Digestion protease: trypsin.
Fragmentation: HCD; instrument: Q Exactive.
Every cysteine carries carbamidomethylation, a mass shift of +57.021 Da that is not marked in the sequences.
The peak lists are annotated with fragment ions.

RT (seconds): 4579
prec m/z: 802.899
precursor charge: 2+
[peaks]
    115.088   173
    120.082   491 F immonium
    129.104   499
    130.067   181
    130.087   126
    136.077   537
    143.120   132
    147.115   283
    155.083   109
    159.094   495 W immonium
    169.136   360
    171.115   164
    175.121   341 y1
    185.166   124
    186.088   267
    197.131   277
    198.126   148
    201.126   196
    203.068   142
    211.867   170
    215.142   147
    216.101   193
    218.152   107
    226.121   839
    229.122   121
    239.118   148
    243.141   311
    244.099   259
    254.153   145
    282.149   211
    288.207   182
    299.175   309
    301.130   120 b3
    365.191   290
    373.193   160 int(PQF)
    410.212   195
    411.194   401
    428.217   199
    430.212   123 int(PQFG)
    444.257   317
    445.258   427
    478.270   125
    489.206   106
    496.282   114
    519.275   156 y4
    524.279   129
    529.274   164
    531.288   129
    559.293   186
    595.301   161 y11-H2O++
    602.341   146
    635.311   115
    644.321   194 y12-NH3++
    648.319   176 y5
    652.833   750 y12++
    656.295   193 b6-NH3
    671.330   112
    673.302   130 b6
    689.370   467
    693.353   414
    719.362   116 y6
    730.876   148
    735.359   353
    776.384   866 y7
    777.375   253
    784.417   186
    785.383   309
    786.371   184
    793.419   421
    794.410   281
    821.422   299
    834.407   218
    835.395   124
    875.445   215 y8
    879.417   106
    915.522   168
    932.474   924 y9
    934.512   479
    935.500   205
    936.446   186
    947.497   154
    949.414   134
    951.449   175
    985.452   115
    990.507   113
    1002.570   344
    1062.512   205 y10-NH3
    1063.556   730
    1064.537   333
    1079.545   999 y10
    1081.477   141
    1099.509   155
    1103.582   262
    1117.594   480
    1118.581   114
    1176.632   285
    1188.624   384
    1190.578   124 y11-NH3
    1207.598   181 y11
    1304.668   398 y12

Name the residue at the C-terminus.
R, arginine.

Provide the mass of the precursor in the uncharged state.
First m/z − 1.00728, then × 2: 1603.783 Da.

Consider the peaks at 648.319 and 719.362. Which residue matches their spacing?
The interval measures 71.043 and matches alanine (A), residue mass 71.037.

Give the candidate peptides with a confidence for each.
GGWPQFGVGAEICAR
ID confidence: near certain, 99%
Next best: none